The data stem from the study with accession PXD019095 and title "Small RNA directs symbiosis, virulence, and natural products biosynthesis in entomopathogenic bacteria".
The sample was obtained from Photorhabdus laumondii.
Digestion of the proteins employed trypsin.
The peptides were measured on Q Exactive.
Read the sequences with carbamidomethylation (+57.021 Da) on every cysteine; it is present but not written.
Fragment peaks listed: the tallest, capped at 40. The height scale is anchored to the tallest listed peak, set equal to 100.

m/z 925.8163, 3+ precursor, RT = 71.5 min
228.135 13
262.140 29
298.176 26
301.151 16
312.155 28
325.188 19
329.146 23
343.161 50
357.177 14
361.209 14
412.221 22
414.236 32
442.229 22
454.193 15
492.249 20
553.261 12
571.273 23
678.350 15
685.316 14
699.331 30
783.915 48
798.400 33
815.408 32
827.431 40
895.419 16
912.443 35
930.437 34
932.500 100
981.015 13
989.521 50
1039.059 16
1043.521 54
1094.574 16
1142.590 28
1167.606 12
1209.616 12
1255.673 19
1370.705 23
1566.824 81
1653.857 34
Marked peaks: 228.135 -> b3 | 262.140 -> y2 | 298.176 -> internal-PLS | 312.155 -> internal-PVD | 325.188 -> internal-NPL | 329.146 -> internal-GGDV | 343.161 -> b4 | 357.177 -> internal-VEQ | 361.209 -> y3 | 412.221 -> internal-NPLS | 414.236 -> a5 | 442.229 -> b5 | 492.249 -> y4 | 553.261 -> b6-H2O | 571.273 -> b6 | 678.350 -> y6 | 699.331 -> b7 | 783.915 -> y14²⁺ | 798.400 -> b8 | 815.408 -> y7 | 827.431 -> y15²⁺ | 895.419 -> b9-NH3 | 912.443 -> b9 | 930.437 -> y8 | 932.500 -> y17²⁺ | 981.015 -> y18-NH3²⁺ | 989.521 -> y18²⁺ | 1039.059 -> y19²⁺ | 1043.521 -> y9 | 1094.574 -> y20-NH3²⁺ | 1142.590 -> y10 | 1167.606 -> y21²⁺ | 1209.616 -> b12 | 1255.673 -> y11 | 1370.705 -> y12 | 1566.824 -> y14 | 1653.857 -> y15
Candidate: LGGDVEQVNPLSPVDLVIDHSVMVDK (near certain)
Modifications: none; Calculated mass: 2774.4160 Da; Error: +4.0 ppm; Explained intensity: 96%; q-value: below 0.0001; Species: Photorhabdus laumondii; Residues whose order the peaks leave open: L1-G3, P10-L11, P13-V14, S21-V22, D25-K26